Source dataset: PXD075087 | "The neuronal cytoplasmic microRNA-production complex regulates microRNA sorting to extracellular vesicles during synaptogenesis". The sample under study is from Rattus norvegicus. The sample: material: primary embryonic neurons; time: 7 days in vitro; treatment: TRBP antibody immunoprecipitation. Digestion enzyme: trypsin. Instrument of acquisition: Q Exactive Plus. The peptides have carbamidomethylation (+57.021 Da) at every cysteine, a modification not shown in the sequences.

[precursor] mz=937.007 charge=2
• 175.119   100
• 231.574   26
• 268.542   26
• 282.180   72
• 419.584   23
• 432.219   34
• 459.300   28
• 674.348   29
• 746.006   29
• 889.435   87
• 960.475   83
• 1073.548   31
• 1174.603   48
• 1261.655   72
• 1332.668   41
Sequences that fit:
1) VSLLQASTLASQLEQER: 0.99
Molecular formula: C79H137N23O29; Calculated monoisotopic mass: 1871.9953 Da; Matched intensity: 82%; Bonds covered: 9 of 16; Protein match: Myosin phosphatase Rho interacting protein (Mprip, A0A0G2JUR5); Taxon: Rattus norvegicus; Order not shown by the fragments: V1-Q5, S11-Q12, L13-E14, Q15-E16
Ion assignments:
y1	175.12
b3-H2O	282.18
y3	432.22
y5	674.35
y7	889.44
y8	960.48
y9	1073.55
y10	1174.60
y11	1261.66
y12	1332.67